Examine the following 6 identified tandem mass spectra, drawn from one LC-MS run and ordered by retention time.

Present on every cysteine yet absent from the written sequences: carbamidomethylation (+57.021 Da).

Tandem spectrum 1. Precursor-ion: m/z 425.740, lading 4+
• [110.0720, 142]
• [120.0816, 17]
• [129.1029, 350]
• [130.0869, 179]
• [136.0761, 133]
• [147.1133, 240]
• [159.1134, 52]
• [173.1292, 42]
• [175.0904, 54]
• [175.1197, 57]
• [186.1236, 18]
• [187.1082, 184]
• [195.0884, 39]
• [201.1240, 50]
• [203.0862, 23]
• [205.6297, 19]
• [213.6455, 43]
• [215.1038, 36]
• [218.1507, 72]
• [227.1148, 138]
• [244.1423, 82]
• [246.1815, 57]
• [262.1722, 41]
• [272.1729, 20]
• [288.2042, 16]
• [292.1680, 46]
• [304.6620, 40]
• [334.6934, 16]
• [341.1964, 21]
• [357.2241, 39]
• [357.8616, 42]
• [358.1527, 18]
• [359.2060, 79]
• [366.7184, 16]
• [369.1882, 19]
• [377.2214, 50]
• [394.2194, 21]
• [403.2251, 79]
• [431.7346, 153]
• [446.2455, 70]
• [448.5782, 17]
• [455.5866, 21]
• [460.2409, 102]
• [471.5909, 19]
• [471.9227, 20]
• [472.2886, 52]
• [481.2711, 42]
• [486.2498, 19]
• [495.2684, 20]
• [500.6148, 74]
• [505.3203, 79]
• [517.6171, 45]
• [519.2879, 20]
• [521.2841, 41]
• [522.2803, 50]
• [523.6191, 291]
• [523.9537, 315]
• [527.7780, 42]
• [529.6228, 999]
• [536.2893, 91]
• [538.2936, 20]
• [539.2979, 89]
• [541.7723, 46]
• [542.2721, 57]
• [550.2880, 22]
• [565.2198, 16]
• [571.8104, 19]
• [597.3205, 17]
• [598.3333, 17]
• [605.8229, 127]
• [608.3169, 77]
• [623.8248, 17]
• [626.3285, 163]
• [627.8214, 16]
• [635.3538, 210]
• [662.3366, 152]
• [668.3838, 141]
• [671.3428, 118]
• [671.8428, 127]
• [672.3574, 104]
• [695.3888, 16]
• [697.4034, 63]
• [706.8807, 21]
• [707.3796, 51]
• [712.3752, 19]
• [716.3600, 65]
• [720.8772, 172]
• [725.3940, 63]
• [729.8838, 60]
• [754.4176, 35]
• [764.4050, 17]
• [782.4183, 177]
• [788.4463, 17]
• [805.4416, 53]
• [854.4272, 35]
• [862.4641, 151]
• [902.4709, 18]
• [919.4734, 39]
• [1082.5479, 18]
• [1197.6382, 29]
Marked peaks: 110.07 -> immonium H | 129.10 -> y1-H2O | 130.09 -> y1-NH3 | 136.08 -> immonium Y | 147.11 -> y1 | 173.13 -> a2 | 201.12 -> b2 | 246.18 -> y2 | 334.69 -> y5++ | 341.20 -> int SRP | 357.22 -> b3 | 358.15 -> int GHY | 377.22 -> y3 | 403.23 -> y6++ | 431.73 -> y7++ | 448.58 -> y12+++ | 481.27 -> y8++ | 486.25 -> int GHYK | 500.61 -> y13+++ | 505.32 -> y4 | 522.28 -> int YKMV | 529.62 -> y14+++ | 635.35 -> b6-NH3 | 668.38 -> y5 | 672.36 -> y12++ | 805.44 -> y6 | 862.46 -> y7
Proposed peptide: ISRPPTSVGHYKMVK [confident]
PTMs: none

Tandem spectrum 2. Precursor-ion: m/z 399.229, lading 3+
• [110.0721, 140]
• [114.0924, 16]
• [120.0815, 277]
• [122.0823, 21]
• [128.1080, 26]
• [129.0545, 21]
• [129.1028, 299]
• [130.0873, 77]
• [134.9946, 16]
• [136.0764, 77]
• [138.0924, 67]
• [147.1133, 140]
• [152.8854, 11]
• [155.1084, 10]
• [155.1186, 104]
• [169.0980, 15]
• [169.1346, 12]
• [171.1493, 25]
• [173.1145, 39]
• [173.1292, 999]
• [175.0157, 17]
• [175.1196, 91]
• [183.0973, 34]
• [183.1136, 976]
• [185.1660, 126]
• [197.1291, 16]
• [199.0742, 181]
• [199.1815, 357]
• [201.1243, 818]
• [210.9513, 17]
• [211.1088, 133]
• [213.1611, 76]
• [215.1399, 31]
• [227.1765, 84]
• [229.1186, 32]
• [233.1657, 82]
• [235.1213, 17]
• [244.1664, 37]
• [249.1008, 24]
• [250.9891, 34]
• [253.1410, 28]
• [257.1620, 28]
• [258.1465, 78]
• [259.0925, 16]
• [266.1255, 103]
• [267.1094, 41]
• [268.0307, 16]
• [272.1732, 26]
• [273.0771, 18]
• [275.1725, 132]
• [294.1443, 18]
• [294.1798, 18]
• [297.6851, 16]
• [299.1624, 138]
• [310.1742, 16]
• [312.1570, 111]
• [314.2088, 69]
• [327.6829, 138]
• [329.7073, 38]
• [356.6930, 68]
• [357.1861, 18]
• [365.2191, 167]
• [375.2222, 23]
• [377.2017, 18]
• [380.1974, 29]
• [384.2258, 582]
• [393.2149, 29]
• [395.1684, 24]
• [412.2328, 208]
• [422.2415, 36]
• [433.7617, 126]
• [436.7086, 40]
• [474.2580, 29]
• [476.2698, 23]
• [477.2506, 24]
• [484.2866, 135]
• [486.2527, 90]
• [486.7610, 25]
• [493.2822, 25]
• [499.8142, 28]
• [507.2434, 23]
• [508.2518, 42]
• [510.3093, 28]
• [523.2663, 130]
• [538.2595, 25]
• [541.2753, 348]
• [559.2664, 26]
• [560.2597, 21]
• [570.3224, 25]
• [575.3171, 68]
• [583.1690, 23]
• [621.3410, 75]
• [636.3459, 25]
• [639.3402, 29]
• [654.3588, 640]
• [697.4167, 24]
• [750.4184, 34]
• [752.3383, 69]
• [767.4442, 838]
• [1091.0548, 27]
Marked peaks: 110.07 -> immonium H | 129.10 -> y1-H2O | 130.09 -> y1-NH3 | 147.11 -> y1 | 185.17 -> int VL-CO | 199.18 -> int LL-CO | 201.12 -> a2 | 211.11 -> b2-H2O | 213.16 -> int VL | 227.18 -> int LL | 229.12 -> b2 | 249.10 -> int EH-H2O | 257.16 -> y2-H2O | 258.15 -> y2-NH3 | 266.13 -> int HQ | 267.11 -> int EH | 275.17 -> y2 | 312.16 -> b3-H2O | 314.21 -> int TVL | 327.68 -> y5++ | 375.22 -> y6-H2O++ | 380.20 -> int LEH | 384.23 -> y6++ | 395.17 -> int EHQ | 412.23 -> y3 | 433.76 -> y7++ | 484.29 -> y8++ | 493.28 -> int LLEH | 508.25 -> int LEHQ | 523.27 -> y4-H2O | 541.28 -> y4 | 636.35 -> y5-H2O | 654.36 -> y5 | 750.42 -> y6-NH3 | 767.44 -> y6
Proposed peptide: EVTVLLEHQK [confident]
PTMs: none

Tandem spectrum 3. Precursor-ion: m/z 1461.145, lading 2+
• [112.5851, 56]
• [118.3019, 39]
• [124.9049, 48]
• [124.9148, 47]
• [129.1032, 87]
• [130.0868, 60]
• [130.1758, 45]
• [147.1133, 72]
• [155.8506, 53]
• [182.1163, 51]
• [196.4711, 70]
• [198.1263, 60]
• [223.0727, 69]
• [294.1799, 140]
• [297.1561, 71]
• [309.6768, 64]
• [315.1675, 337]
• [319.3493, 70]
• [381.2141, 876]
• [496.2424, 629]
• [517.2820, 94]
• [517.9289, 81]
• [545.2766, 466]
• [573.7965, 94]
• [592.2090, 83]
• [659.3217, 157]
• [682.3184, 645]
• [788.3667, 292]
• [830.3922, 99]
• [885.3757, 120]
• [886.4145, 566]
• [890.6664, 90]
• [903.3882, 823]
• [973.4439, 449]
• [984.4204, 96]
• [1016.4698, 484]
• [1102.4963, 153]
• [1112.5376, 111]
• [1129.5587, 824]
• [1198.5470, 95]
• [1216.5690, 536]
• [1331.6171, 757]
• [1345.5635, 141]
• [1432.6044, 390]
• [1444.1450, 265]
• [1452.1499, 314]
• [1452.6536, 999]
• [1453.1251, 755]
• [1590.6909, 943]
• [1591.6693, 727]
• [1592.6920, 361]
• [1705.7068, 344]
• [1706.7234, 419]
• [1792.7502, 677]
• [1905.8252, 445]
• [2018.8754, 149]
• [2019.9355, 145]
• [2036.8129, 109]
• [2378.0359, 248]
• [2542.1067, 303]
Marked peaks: 129.10 -> y1-H2O | 130.09 -> y1-NH3 | 147.11 -> y1 | 294.18 -> y2 | 297.16 -> b3-H2O | 315.17 -> b3 | 381.21 -> y3 | 496.24 -> y4 | 517.28 -> a5 | 545.28 -> b5 | 659.32 -> b6 | 682.32 -> y5 | 788.37 -> b7 | 885.38 -> b8-H2O | 886.41 -> y7 | 903.39 -> b8 | 973.44 -> y8 | 1016.47 -> b9 | 1102.50 -> y9 | 1112.54 -> b10-NH3 | 1129.56 -> b10 | 1216.57 -> b11 | 1331.62 -> b12 | 1345.56 -> y11 | 1432.60 -> y12 | 1452.15 -> precursor-H2O++ | 1452.65 -> precursor-NH3++ | 1590.69 -> y14 | 1705.71 -> y15 | 1706.72 -> y15 M+1 | 1792.75 -> y16 | 1905.83 -> y17 | 2018.88 -> y18
Proposed peptide: KADMVNEDLLSDGTSENESGFWDSFK [confident]
PTMs: none

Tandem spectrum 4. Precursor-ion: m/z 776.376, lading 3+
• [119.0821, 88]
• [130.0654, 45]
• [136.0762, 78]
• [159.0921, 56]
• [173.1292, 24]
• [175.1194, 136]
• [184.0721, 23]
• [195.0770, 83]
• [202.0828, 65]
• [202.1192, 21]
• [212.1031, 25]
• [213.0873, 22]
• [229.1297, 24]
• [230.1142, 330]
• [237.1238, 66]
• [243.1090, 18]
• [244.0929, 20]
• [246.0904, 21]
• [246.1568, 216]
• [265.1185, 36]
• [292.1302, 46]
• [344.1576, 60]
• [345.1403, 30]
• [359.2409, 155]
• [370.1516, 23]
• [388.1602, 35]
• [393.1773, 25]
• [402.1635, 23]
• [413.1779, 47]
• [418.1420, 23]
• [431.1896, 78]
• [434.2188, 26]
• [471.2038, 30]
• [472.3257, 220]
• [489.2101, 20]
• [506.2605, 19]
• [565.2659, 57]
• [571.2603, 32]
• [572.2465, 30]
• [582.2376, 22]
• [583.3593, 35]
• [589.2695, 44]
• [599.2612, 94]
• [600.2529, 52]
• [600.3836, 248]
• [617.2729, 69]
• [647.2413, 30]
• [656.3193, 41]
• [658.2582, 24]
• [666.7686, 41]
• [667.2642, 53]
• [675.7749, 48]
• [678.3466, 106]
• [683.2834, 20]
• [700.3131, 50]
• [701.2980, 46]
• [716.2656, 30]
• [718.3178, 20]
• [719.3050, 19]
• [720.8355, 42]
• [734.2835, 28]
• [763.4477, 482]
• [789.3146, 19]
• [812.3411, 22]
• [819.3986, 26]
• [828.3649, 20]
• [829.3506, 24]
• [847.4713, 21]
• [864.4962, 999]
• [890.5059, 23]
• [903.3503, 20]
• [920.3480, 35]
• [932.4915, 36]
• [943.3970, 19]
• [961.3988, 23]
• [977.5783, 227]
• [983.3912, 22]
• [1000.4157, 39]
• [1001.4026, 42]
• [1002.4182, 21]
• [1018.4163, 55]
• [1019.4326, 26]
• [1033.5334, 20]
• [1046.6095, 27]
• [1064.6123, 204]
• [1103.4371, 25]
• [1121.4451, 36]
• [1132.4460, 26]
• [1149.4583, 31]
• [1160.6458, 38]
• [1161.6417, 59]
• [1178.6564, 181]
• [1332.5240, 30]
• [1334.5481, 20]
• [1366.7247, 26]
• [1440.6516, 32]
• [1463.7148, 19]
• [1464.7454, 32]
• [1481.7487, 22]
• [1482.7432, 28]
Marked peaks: 136.08 -> immonium Y | 159.09 -> immonium W | 175.12 -> y1 | 184.07 -> int NS-H2O | 202.08 -> int NS | 202.12 -> a2 | 212.10 -> b2-H2O | 213.09 -> b2-NH3 | 229.13 -> y2-NH3 | 230.11 -> b2 | 237.12 -> int TY-CO | 243.11 -> int QN | 244.09 -> int QD | 246.09 -> int MN | 246.16 -> y2 | 265.12 -> int TY | 292.13 -> int YQ | 344.16 -> b3 | 345.14 -> int TQD | 359.24 -> y3 | 370.15 -> int NSW-H2O | 388.16 -> int NSW | 393.18 -> int TYQ | 402.16 -> int TQDG | 413.18 -> b4-H2O | 418.14 -> int DGMN | 431.19 -> b4 | 472.33 -> y4 | 489.21 -> int NSWT | 506.26 -> int LTYQ | 583.36 -> y5-NH3 | 599.26 -> b5-H2O | 600.38 -> y5 | 617.27 -> b5 | 700.31 -> b6-H2O | 718.32 -> b6 | 763.45 -> y6 | 828.36 -> b7-H2O | 829.35 -> b7-NH3 | 847.47 -> y7-NH3 | 864.50 -> y7 | 943.40 -> b8-H2O | 961.40 -> b8 | 977.58 -> y8 | 1000.42 -> b9-H2O | 1001.40 -> b9-NH3 | 1018.42 -> b9 | 1046.61 -> y9-H2O | 1064.61 -> y9 | 1132.45 -> b10-NH3 | 1149.46 -> b10 | 1160.65 -> y10-H2O | 1178.66 -> y10 | 1332.52 -> b12-H2O | 1366.72 -> y12 | 1481.75 -> y13 | 1482.74 -> y13 M+1
Proposed peptide: TQNSWTQDGMNSLTYQLLAR [confident]
PTMs: none

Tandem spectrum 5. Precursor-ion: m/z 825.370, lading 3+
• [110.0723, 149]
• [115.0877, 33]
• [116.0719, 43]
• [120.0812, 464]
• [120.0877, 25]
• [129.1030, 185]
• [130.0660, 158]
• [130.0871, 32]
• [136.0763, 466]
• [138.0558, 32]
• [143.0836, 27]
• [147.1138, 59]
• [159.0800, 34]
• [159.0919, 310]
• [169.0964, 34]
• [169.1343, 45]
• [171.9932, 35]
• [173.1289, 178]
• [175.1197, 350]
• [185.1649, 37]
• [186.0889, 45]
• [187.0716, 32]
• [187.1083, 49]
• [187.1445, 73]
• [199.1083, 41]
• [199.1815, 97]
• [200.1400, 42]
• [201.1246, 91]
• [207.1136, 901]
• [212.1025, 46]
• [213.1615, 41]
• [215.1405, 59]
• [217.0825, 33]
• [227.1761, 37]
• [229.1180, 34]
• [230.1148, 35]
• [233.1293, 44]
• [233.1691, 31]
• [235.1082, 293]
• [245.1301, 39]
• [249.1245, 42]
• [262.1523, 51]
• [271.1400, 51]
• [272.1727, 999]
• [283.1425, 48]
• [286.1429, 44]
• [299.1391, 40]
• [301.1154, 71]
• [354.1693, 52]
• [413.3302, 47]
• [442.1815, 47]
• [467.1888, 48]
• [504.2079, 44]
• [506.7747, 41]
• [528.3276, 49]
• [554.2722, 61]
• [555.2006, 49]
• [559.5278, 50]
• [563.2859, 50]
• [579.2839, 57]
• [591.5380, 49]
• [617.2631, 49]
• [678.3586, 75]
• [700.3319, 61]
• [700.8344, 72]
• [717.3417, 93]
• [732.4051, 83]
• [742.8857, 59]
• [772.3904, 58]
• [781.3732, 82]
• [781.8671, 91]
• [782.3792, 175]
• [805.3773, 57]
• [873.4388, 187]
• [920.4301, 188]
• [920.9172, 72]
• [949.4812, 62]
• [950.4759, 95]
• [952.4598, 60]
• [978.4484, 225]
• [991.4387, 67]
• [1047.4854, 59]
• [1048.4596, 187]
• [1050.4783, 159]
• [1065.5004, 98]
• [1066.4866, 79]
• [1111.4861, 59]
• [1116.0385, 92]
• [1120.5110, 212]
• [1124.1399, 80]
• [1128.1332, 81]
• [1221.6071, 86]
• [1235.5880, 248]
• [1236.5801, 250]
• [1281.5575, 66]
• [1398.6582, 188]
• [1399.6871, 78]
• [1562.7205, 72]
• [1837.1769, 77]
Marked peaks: 110.07 -> immonium H | 120.08 -> immonium F | 136.08 -> immonium Y | 173.13 -> int LS-CO | 175.12 -> y1 | 187.07 -> int EG | 201.12 -> int LS | 207.11 -> a2 | 235.11 -> b2 | 442.18 -> int FMY | 554.27 -> y4 | 617.26 -> b6-H2O | 717.34 -> y5 | 781.37 -> y12++ | 920.43 -> y14++ | 978.45 -> y7 | 1047.49 -> y8-H2O | 1048.46 -> y8-NH3 | 1065.50 -> y8 | 1111.49 -> y18-H2O++ | 1120.51 -> y18++ | 1235.59 -> y10 | 1398.66 -> y11
Proposed peptide: SFEGN[Deamidated]VFMYYGLSNFYQNHR [confident]
PTMs: deamidation on N5

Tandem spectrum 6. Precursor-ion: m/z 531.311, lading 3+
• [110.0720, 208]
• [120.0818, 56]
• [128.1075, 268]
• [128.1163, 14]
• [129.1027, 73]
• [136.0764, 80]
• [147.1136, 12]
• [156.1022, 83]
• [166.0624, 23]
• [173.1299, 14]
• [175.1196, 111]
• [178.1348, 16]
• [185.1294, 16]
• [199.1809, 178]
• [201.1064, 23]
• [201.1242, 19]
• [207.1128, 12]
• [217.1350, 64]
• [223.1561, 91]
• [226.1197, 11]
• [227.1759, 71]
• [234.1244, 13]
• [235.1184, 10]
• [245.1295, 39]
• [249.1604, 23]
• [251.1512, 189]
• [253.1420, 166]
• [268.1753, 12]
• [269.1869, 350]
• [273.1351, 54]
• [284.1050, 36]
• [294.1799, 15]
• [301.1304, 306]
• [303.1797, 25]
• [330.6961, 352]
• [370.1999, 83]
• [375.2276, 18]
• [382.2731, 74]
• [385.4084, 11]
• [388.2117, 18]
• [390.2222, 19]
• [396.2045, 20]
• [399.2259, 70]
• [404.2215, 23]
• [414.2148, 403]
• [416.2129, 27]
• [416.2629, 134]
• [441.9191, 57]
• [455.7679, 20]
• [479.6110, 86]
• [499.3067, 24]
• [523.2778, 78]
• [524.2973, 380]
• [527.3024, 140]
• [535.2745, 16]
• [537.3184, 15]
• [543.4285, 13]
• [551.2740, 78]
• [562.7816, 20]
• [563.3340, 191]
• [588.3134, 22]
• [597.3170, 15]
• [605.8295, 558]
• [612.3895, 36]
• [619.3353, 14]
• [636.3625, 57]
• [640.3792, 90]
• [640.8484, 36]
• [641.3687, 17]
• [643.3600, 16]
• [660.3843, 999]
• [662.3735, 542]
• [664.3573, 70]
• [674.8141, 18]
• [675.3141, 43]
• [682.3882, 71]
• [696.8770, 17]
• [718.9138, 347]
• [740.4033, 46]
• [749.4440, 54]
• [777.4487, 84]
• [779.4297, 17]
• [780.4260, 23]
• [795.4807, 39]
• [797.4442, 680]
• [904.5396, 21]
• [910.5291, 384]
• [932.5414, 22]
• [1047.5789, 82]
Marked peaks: 110.07 -> immonium H | 120.08 -> immonium F | 128.11 -> a1 | 136.08 -> immonium Y | 156.10 -> b1 | 175.12 -> y1 | 199.18 -> int LL-CO | 217.14 -> int PF-CO | 223.16 -> int HL-CO | 227.18 -> int LL | 235.12 -> int HP | 245.13 -> int PF | 251.15 -> int HL | 269.19 -> b2 | 273.14 -> int YH-CO | 301.13 -> int YH | 303.18 -> y2 | 330.70 -> y5++ | 382.27 -> b3 | 388.21 -> int HLH | 399.23 -> y6++ | 404.22 -> y9+++ | 414.21 -> int LYH | 416.26 -> y3 | 441.92 -> y10+++ | 455.77 -> y7++ | 479.61 -> y11+++ | 524.30 -> y8++ | 527.30 -> int LLYH | 551.27 -> int YHLH | 563.33 -> y4 | 597.32 -> y9-NH3++ | 605.83 -> y9++ | 643.36 -> y5-NH3 | 660.38 -> y5 | 662.37 -> y10++ | 682.39 -> b5 | 718.91 -> y11++ | 795.48 -> b6 | 797.44 -> y6 | 904.54 -> a7 | 910.53 -> y7 | 932.54 -> b7 | 1047.58 -> y8
Proposed peptide: [Acetyl]-LLLYHLHPFLQR [confident]
PTMs: acetylation on the N-terminus

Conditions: Taxon: Homo sapiens. Proteins were proteolysed with trypsin. Fragmentation | HCD.